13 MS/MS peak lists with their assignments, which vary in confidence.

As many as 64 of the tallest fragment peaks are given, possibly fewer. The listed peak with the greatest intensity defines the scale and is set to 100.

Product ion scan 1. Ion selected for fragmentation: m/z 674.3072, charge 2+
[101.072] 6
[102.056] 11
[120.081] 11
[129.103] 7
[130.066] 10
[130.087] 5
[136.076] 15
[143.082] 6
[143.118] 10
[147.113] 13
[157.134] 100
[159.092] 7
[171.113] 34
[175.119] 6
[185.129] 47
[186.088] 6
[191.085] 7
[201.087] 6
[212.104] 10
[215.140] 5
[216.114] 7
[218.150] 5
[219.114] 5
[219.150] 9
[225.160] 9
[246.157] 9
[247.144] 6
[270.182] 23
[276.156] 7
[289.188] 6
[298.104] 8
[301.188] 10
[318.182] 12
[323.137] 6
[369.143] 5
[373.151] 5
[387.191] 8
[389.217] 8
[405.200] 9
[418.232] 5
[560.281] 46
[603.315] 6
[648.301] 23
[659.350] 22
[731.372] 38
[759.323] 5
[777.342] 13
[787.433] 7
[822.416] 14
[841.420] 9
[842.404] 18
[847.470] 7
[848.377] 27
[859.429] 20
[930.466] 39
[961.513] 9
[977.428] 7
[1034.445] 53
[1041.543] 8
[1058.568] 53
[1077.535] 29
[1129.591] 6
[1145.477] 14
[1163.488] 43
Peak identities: 147.113 y1 +K | 276.156 y2 +E | 648.301 y4 +WE(cam) | 777.342 y5 +E | 848.377 y6 +A | 977.428 y7 +E | 1034.445 y8 +G | 1163.488 y9 +E | 185.129 b2 +AL | 129.103 y1-H2O | 130.087 y1-NH3 | 1145.477 y9-H2O | 157.134 a2 | 102.056 Imm-E | 159.092 Imm-W
ID: ALEGEAEWE(cam)EK 20%; or ALEGEAE(cam)WEEK 15%; or something unlisted 65%
The site of the modification is ambiguous.

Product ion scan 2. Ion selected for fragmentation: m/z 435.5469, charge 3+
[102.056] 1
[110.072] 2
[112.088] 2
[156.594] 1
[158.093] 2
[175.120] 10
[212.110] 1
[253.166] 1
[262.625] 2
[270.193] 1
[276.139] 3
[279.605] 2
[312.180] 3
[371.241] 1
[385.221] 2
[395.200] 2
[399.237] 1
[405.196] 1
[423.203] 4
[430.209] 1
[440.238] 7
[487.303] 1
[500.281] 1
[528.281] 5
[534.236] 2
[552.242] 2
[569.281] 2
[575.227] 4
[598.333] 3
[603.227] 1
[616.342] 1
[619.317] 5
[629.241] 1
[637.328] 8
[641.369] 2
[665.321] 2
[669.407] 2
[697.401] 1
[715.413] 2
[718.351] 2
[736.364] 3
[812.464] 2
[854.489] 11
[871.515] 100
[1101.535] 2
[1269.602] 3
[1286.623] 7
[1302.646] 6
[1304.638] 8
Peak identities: no ion series assigned
ID: none found

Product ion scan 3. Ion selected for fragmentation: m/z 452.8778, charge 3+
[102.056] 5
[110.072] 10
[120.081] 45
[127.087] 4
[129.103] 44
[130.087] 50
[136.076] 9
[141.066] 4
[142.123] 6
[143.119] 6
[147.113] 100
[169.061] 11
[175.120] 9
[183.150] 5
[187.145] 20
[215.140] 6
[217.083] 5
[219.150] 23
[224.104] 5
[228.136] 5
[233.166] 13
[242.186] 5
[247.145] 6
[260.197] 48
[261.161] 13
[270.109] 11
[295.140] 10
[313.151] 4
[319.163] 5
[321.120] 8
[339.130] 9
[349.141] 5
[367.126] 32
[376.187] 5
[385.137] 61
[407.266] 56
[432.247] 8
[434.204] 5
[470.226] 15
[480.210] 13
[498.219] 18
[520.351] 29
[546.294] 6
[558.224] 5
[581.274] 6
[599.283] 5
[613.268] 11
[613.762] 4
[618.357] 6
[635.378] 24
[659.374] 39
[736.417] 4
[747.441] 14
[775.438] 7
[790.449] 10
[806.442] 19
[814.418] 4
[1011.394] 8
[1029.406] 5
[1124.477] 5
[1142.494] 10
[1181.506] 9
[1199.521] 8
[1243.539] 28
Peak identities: 147.113 y1 +K | 432.247 y4 +EGV | 1029.406 y9 | 1142.494 y10 +L | 1243.539 y11 +T | 215.140 b2 +IT | 129.103 y1-H2O | 130.087 y1-NH3 | 1011.394 y9-H2O | 1124.477 y10-H2O | 613.268 y11-H2O 2+ | 613.762 y11-NH3 2+ | 187.145 a2 | 102.056 Imm-E
ID: ITLTDDVEEGVK plus a calcium ion in place of two protons (+37.947 Da), site not determined 40%; or something unlisted 60%

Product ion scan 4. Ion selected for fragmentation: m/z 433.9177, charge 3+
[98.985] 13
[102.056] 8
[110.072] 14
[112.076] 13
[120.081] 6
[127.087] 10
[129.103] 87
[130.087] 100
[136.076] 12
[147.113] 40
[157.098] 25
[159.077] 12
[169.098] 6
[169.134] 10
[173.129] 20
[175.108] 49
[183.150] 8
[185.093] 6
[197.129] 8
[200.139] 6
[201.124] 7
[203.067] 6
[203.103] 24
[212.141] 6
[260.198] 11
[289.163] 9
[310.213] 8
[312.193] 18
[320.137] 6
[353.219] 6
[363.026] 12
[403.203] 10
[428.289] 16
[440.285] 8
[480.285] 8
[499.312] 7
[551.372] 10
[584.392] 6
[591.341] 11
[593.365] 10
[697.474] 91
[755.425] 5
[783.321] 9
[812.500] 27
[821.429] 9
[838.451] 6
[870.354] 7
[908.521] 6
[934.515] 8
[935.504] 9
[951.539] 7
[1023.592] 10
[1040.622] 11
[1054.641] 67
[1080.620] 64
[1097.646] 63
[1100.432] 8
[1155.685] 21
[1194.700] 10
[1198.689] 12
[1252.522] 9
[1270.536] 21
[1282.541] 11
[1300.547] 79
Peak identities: 147.113 y1 +K | 260.198 y2 +L | 428.289 y4 +PA | 584.392 y5 +R | 697.474 y6 +L | 812.500 y7 +D | 1040.622 y9 +GK(carb) | 1097.646 y10 +G | 1198.689 y11 +T | 203.103 b2 +TT | 129.103 y1-H2O | 130.087 y1-NH3 | 1023.592 y9-NH3 | 1080.620 y10-NH3 | 591.341 y11-NH3 2+ | 185.093 b2-H2O | 175.108 a2 | 159.077 TG internal | 169.098 PA internal
ID: TTGGK(carb)DLRPALK 80%; or something unlisted 20%

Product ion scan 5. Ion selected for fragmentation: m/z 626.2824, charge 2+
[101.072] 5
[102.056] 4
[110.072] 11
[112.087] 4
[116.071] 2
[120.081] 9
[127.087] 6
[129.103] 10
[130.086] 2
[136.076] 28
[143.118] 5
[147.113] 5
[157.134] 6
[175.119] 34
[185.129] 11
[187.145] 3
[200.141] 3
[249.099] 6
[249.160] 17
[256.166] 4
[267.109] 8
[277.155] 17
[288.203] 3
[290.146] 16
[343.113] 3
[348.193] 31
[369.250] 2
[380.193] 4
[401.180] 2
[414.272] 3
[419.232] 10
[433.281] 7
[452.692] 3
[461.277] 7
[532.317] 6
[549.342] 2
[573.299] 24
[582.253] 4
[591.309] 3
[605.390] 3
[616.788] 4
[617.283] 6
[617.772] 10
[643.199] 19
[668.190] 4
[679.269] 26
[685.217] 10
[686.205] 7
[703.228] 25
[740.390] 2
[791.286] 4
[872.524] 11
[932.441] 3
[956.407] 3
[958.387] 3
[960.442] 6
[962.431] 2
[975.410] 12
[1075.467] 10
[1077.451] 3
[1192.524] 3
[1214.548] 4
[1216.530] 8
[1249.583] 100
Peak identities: 175.119 y1 +R | 290.146 y2 +D | 791.286 y6 | 452.692 y7 2+ +I | 975.410 y8 +A | 277.155 b2 +YL | 348.193 b3 +A | 461.277 b4 +I | 532.317 b5 +A | 962.431 b8 +NYE(al) | 1077.451 b9 +D | 703.228 y5-NH3 | 958.387 y8-NH3 | 249.160 a2 | 433.281 a4 | 617.283 p-H2O 2+ | 617.772 p-NH3 2+ | 256.166 AIA internal | 369.250 LAIA internal | 112.087 Imm-R-NH3 | 136.076 Imm-Y
ID: YLAIANYEDR and an aluminium ion in place of three protons (+23.958 Da), position not fixed by the fragments 90%

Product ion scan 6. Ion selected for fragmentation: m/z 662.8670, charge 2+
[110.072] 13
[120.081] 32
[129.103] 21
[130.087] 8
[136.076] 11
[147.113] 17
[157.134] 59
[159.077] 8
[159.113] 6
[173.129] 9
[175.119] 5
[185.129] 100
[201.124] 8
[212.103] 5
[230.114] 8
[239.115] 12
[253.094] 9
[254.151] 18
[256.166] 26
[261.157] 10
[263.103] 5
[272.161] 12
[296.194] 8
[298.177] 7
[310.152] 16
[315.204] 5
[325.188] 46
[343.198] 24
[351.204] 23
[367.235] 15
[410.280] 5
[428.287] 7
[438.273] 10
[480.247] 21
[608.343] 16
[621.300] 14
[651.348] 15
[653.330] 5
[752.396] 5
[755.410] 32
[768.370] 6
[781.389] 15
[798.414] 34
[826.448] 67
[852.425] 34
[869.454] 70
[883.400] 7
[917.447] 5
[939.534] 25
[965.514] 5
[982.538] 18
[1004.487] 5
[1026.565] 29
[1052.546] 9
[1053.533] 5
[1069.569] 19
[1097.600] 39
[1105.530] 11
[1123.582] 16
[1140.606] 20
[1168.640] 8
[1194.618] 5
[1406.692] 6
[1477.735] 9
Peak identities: 147.113 y1 +K | 351.204 y3 +GF | 480.247 y4 +E | 651.348 y5 +K(carb) | 798.414 y6 +F | 869.454 y7 +A | 982.538 y8 +I | 1069.569 y9 +S | 1140.606 y10 +A | 185.129 b2 +LA | 256.166 b3 +A | 343.198 b4 +S | 129.103 y1-H2O | 130.087 y1-NH3 | 781.389 y6-NH3 | 852.425 y7-NH3 | 965.514 y8-NH3 | 1052.546 y9-NH3 | 1123.582 y10-NH3 | 1194.618 y11-NH3 | 325.188 b4-H2O | 438.273 b5-H2O | 157.134 a2 | 315.204 a4 | 159.077 AS internal | 173.129 SI-CO internal | 201.124 SI internal | 212.103 AAS-H2O internal | 230.114 AAS internal | 254.151 ASI-H2O internal | 272.161 ASI internal | 120.081 Imm-F
ID: LAASIAFK(carb)EGFK 90%
Stretches of unproven order: L1-A2, G10-F11

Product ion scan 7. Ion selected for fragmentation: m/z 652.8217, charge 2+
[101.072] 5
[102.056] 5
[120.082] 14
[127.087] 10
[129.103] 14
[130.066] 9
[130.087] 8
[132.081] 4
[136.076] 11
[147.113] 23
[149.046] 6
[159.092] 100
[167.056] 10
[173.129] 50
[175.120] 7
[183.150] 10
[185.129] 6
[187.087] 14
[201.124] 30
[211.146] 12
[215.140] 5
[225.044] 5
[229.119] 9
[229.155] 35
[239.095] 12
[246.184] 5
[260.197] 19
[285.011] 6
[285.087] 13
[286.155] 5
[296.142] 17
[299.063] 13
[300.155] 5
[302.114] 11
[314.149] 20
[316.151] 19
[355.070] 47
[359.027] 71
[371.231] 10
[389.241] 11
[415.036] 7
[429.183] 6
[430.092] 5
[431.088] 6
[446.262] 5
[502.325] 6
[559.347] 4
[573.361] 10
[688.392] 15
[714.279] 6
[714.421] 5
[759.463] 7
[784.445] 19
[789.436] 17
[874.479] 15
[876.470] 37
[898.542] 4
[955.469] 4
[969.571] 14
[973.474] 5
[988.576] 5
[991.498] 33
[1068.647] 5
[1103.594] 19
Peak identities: 147.113 y1 +K | 260.197 y2 +L | 389.241 y3 +E | 502.325 y4 +L | 573.361 y5 +A | 688.392 y6 +D | 789.436 y7 +T | 876.470 y8 +S | 991.498 y9 +D | 314.149 b2 +(fo)-VW | 129.103 y1-H2O | 130.087 y1-NH3 | 371.231 y3-H2O | 296.142 b2-H2O | 714.279 b6-H2O | 286.155 a2 | 300.155 DAL internal | 102.056 Imm-E | 159.092 Imm-W
ID: (fo)-VWDSTDALELK 85%; or something unlisted 15%
Stretches of unproven order: V1-W2

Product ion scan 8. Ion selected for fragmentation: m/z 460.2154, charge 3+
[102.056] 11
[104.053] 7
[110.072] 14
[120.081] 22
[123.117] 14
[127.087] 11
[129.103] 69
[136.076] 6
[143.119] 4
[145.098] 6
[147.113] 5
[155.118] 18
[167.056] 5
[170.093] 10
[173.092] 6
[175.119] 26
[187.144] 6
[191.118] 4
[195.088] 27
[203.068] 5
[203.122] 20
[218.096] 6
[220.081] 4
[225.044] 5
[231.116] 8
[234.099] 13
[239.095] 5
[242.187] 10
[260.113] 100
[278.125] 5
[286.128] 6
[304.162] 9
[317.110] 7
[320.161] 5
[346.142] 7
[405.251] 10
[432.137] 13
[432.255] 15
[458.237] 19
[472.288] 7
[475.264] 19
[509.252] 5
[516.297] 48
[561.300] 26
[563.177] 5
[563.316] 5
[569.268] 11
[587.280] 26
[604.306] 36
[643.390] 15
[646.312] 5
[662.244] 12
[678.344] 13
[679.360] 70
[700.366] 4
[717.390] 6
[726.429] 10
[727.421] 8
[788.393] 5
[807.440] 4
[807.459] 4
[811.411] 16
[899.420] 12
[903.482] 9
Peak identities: 175.119 y1 +R | 304.162 y2 +E | 475.264 y3 +K(carb) | 604.306 y4 +E | 717.390 y5 +L | 231.116 b2 +VM | 346.142 b3 +D | 662.244 b6 +SND | 458.237 y3-NH3 | 587.280 y4-NH3 | 700.366 y5-NH3 | 203.122 a2 | 317.110 DSN internal | 432.137 DSND internal | 102.056 Imm-E | 104.053 Imm-M
ID: VMDSNDLEK(carb)ER 90%
Stretches of unproven order: V1-M2, S4-D6

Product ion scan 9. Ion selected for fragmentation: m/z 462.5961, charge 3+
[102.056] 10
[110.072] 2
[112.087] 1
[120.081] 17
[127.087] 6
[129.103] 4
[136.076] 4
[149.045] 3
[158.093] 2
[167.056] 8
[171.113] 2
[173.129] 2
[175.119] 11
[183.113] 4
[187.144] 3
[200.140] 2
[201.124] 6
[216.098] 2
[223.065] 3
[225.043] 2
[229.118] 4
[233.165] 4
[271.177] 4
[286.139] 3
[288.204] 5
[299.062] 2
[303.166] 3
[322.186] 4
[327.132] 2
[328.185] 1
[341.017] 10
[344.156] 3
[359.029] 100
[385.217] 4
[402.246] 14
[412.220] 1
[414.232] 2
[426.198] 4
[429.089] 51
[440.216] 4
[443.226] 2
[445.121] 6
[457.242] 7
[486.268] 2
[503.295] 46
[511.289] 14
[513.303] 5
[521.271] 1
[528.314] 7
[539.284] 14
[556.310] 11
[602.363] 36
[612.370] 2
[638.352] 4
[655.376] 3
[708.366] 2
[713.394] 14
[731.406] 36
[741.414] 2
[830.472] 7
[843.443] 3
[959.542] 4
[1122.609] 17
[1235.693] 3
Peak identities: 175.119 y1 +R | 288.204 y2 +L | 402.246 y3 +N | 503.295 y4 +T | 602.363 y5 +V | 731.406 y6 +E | 830.472 y7 +V | 171.113 b2 +LG | 286.139 b3 +D | 457.242 b4 +K(carb) | 556.310 b5 +V | 655.376 b6 +V | 158.093 y1-NH3 | 271.177 y2-NH3 | 385.217 y3-NH3 | 486.268 y4-NH3 | 713.394 y6-H2O | 440.216 b4-NH3 | 539.284 b5-NH3 | 638.352 b6-NH3 | 528.314 a5 | 173.129 VT-CO internal | 183.113 VT-H2O internal | 201.124 VT internal | 216.098 TN internal | 229.118 VE internal | 328.185 VVE internal | 344.156 GDK(carb) internal | 443.226 GDK(carb)V internal | 102.056 Imm-E | 112.087 Imm-R-NH3
ID: LGDK(carb)VVEVTNLR 90%
Stretches of unproven order: L1-G2

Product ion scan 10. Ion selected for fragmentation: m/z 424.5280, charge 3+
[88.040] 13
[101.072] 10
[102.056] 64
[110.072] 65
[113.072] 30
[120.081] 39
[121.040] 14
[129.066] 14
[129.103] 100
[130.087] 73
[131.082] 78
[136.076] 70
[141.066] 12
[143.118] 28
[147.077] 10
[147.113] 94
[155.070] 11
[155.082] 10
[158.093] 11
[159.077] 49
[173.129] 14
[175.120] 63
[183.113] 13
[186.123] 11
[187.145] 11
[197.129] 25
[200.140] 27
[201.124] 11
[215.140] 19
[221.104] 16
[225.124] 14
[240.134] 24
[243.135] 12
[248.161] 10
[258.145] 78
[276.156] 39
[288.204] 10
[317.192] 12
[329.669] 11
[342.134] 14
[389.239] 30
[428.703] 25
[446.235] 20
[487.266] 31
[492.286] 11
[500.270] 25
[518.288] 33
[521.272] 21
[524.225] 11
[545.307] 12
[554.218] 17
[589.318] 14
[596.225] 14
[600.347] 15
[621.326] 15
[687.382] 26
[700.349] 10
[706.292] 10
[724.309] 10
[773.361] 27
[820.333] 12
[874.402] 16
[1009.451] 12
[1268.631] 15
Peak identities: 147.113 y1 +K | 276.156 y2 +E | 389.239 y3 +I | 518.288 y4 +E | 589.318 y5 +A | 159.077 b2 +AS | 129.103 y1-H2O | 130.087 y1-NH3 | 258.145 y2-H2O | 500.270 y4-H2O | 724.309 y6-H2O | 1009.451 y9-NH3 | 141.066 b2-H2O | 131.082 a2 | 102.056 Imm-E
ID: ASSGLNEAEIEK + an aluminium ion in place of three protons (+23.958 Da) (site open) 90%

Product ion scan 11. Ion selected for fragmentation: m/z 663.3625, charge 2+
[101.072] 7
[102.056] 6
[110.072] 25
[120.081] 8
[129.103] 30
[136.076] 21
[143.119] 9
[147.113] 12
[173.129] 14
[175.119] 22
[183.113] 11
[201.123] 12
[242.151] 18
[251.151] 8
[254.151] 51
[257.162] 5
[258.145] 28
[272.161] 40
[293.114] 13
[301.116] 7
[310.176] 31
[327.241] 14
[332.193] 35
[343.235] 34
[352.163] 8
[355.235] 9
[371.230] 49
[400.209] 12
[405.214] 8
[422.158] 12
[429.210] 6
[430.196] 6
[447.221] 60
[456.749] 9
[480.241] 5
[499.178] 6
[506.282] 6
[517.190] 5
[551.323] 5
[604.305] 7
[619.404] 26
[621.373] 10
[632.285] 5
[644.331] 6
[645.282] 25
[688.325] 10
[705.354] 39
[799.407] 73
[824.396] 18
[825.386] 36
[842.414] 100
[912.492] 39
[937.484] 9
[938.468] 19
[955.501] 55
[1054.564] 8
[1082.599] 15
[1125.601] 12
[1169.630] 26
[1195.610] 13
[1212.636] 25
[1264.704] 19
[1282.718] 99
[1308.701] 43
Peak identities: 175.119 y1 +R | 604.305 y4 +EK(carb)E | 705.354 y5 +T | 842.414 y6 +H | 955.501 y7 +I | 1054.564 y8 +V | 1125.601 y9 +A | 1212.636 y10 +S | 201.123 b2 +IS | 272.161 b3 +A | 371.230 b4 +V | 621.373 b6 +IH | 688.325 y5-NH3 | 824.396 y6-H2O | 825.386 y6-NH3 | 937.484 y7-H2O | 938.468 y7-NH3 | 1195.610 y10-NH3 | 183.113 b2-H2O | 254.151 b3-H2O | 173.129 a2 | 343.235 a4 | 251.151 IH internal | 258.145 SAV internal | 430.196 EK(carb)E internal | 102.056 Imm-E | 110.072 Imm-H
ID: ISAVIHTEK(carb)ER 90%
Stretches of unproven order: E8-E10

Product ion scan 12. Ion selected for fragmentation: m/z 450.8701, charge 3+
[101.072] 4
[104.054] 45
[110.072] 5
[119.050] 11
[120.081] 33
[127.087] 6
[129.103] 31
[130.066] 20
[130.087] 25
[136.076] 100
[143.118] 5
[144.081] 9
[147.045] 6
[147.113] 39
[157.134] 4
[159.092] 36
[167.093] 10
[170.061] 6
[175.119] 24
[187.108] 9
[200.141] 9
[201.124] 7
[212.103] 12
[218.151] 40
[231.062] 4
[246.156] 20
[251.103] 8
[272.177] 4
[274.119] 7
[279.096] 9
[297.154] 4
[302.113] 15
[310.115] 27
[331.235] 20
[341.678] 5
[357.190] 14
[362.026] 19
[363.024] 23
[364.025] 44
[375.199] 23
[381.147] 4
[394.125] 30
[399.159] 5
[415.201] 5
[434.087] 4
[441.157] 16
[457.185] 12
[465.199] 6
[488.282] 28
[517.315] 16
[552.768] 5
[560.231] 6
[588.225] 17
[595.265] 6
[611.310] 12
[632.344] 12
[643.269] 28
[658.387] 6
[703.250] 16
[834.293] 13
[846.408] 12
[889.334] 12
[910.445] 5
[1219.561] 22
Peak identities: 147.113 y1 +K | 218.151 y2 +A | 331.235 y3 +L | 517.315 y4 +W | 632.344 y5 +D | 910.445 y7 +FM | 552.768 y8 2+ +H(cam) | 1219.561 y9 +D | 441.157 b3 +MDH(cam) | 588.225 b4 +F | 834.293 b6 +MD | 129.103 y1-H2O | 130.087 y1-NH3 | 200.141 y2-H2O | 201.124 y2-NH3 | 560.231 a4 | 415.201 DWL internal | 457.185 DH(cam)F internal | 104.054 Imm-M | 110.072 Imm-H | 120.081 Imm-F | 159.092 Imm-W
ID: MDH(cam)FMDWLAK 55%; or (cam)-MDHFMDWLAK 15%; or MD(cam)HFMDWLAK 5%; or something unlisted 25%
The site of the modification is ambiguous.

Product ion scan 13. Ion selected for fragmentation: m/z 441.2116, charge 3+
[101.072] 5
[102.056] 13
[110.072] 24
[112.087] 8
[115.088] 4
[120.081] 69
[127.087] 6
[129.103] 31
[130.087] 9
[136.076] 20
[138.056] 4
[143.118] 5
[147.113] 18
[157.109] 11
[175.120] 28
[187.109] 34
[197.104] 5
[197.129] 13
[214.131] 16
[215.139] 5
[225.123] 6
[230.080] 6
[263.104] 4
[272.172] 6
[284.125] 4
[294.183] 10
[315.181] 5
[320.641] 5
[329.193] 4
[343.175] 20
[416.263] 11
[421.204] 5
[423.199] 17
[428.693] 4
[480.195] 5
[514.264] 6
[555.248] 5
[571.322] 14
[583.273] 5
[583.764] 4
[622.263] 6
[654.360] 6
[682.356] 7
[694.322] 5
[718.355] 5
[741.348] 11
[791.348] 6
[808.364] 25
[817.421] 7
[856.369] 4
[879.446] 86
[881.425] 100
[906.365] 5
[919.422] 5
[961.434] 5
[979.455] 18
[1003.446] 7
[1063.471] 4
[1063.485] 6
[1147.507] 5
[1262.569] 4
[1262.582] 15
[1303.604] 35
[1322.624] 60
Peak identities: no ion series assigned
ID: no peptide assigned

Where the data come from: Source species: Enterobacter cloacae. Enzyme used for proteolysis: trypsin. The measurements were made on Q Exactive Plus. These are deconvoluted peaks, so an ion of higher charge, the precursor included, can appear at its 1+ m/z.